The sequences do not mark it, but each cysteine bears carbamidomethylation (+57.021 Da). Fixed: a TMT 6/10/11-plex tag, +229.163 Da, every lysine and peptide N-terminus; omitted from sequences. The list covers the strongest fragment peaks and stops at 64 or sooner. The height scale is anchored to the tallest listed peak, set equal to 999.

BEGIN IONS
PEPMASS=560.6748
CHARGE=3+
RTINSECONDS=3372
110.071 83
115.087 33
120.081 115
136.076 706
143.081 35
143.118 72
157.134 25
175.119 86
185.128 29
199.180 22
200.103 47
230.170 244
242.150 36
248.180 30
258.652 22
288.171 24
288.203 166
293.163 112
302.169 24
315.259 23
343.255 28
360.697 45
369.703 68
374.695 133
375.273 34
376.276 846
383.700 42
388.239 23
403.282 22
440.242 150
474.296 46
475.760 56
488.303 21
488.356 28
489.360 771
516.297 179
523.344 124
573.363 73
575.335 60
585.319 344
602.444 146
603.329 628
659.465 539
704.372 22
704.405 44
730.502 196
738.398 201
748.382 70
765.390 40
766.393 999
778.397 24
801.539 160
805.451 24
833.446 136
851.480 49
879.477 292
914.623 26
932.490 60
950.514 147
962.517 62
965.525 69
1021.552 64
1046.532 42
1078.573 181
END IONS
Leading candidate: TGQSYLAAGLLK
How sure: confident, 99%
Theoretical neutral mass: 1679.0024 Da
Intensity explained: 77%
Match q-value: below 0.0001
Neutral mass: 1679.003 Da
Assignments:
115.087: internal AA-CO
136.076: imm. Y
143.081: internal AA
157.134: internal LA-CO
185.128: internal LA
200.103: internal AAG
230.170: whole tag
242.150: internal AGL
376.276: y1+
388.239: b2+
488.303: a3+
489.360: y2+
516.297: b3+
575.335: a4+
585.319: b4-H2O+
602.444: y3+
603.329: b4+
659.465: y4+
730.502: y5+
738.398: a5+
748.382: b5-H2O+
766.393: b5+
801.539: y6+
851.480: a6+
879.477: b6+
914.623: y7+
950.514: b7+
1021.552: b8+
1078.573: b9+

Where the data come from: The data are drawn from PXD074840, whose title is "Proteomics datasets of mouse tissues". Sampled organism(s): Mus musculus. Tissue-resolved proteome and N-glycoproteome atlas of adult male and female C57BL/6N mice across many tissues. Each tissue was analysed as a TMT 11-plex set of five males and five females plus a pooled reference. The proteins were cleaved with trypsin. Spectra were acquired by HCD fragmentation; the instrument was Orbitrap Exploris 240.